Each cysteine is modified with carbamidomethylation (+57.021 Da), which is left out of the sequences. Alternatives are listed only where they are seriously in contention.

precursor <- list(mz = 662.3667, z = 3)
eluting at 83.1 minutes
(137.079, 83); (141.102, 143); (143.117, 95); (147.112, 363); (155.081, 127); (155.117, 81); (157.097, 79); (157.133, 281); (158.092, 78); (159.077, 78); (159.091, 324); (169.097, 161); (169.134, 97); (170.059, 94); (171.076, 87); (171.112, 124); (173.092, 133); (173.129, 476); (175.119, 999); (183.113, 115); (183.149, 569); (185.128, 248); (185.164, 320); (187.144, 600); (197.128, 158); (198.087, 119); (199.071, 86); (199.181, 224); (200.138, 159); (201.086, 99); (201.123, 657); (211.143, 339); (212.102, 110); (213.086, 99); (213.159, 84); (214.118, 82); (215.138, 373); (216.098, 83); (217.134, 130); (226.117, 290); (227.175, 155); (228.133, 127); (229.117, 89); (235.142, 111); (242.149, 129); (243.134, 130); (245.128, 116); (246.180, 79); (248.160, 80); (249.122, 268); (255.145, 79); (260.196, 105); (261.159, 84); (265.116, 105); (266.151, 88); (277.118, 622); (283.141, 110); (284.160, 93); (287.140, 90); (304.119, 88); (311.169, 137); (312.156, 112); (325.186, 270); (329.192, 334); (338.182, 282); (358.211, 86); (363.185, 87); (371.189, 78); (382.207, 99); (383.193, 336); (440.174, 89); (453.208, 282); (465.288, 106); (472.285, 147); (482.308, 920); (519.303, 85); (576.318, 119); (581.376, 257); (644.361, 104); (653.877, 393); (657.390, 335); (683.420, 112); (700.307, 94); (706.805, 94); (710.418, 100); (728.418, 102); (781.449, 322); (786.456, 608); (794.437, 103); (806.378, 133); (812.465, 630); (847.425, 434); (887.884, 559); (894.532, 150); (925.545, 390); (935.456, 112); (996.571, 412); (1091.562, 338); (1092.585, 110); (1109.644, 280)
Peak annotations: {"y(1) +R": 175.119, "y(4) +PPL": 482.308, "y(5) +V": 581.376, "y(6) +E": 710.418, "y(7) +A": 781.449, "y(8) +L": 894.532, "b(8)": 847.425, "b(10) +PF": 1091.562, "y(1)-NH3": 158.092, "y(4)-NH3": 465.288, "b(2)-NH3": 211.143, "b(5)-NH3 2+": 287.140}
Leading candidate: KVTM(+15.99)NVSAPFLAEVPPLR, probability 90%
Theoretical neutral mass: 1984.0816 Da
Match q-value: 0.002
Source protein: Adenosine kinase (PANT1444_LOCUS18056, A0A7S0HYE6)
Species: Phaeocystis antarctica
Neutral mass: 1984.078 Da
Order not fixed by the main ion series: K1-A8, P9-F10, P15-L17

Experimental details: The sample comes from Phaeocystis antarctica. The proteins underwent trypsin digestion. Analysis was carried out on Q Exactive.